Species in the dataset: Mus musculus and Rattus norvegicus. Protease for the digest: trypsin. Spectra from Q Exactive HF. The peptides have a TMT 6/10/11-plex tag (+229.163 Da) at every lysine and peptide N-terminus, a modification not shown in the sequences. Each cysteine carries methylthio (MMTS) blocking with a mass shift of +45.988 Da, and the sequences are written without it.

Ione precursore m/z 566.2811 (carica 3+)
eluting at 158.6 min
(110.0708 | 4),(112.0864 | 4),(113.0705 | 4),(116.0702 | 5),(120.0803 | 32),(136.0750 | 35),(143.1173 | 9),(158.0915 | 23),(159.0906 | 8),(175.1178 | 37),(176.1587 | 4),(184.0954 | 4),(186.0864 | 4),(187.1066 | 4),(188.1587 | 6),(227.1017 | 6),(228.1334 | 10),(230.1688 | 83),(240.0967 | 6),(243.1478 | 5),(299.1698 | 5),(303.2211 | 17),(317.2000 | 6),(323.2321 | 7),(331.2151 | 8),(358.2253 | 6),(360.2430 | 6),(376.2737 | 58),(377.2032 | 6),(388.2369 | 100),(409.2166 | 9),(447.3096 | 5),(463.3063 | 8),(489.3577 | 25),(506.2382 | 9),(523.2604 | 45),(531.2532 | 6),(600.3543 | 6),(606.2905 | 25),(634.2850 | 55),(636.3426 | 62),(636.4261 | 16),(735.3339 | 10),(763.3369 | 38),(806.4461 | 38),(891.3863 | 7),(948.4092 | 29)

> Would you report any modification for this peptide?
No, none.

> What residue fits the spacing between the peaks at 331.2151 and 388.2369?
gap=57.0218; residue=glycine (G); residue mass=57.0215

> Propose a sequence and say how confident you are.
TGPCEQGLLNAYR
Posterior probability: 0.99

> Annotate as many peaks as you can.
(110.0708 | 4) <unknown>,(112.0864 | 4) <Imm-R-NH3>,(113.0705 | 4) <unknown>,(116.0702 | 5) <unknown>,(120.0803 | 32) <unknown>,(136.0750 | 35) <Imm-Y>,(143.1173 | 9) <unknown>,(158.0915 | 23) <y1-NH3>,(159.0906 | 8) <unknown>,(175.1178 | 37) <y1>,(176.1587 | 4) <unknown>,(184.0954 | 4) <unknown>,(186.0864 | 4) <internal QG>,(187.1066 | 4) <unknown>,(188.1587 | 6) <unknown>,(227.1017 | 6) <unknown>,(228.1334 | 10) <internal LN>,(230.1688 | 83) <cleaved tag>,(240.0967 | 6) <unknown>,(243.1478 | 5) <unknown>,(299.1698 | 5) <internal QGL>,(303.2211 | 17) <a1>,(317.2000 | 6) <unknown>,(323.2321 | 7) <unknown>,(331.2151 | 8) <b1>,(358.2253 | 6) <unknown>,(360.2430 | 6) <a2>,(376.2737 | 58) <unknown>,(377.2032 | 6) <unknown>,(388.2369 | 100) <b2>,(409.2166 | 9) <y3>,(447.3096 | 5) <unknown>,(463.3063 | 8) <unknown>,(489.3577 | 25) <unknown>,(506.2382 | 9) <unknown>,(523.2604 | 45) <y4>,(531.2532 | 6) <unknown>,(600.3543 | 6) <unknown>,(606.2905 | 25) <a4>,(634.2850 | 55) <b4>,(636.3426 | 62) <y5>,(636.4261 | 16) <unknown>,(735.3339 | 10) <unknown>,(763.3369 | 38) <unknown>,(806.4461 | 38) <y7>,(891.3863 | 7) <b6>,(948.4092 | 29) <b7>

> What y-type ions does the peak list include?
y1, y3, y4, y5 and y7.

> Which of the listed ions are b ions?
b1, b2, b4, b6 and b7.

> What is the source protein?
FERM domain-containing protein 8 (Frmd8, Q5U2R3, Rattus norvegicus), residues 223 to 235.